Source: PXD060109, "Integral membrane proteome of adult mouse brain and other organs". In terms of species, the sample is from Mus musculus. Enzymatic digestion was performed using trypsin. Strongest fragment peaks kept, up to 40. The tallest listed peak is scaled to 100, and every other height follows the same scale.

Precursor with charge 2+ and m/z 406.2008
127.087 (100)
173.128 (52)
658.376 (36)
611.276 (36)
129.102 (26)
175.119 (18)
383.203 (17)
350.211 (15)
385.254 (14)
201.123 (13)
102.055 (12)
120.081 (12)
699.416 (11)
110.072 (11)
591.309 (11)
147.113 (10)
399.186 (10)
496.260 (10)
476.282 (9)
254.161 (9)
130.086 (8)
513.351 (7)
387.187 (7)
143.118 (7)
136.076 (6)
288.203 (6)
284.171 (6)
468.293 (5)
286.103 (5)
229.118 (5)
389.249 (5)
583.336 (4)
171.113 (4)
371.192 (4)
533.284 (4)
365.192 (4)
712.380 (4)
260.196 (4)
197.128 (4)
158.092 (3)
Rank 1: SIDSSFR
Match probability: 0.80
Close rivals: something unlisted 0.20
Observed mass: 810.387 Da
Matched peaks:
m/z 175.119: y1
m/z 496.260: y4
m/z 611.276: y5
m/z 201.123: b2
m/z 158.092: y1-NH3
m/z 173.128: a2
m/z 120.081: imm. F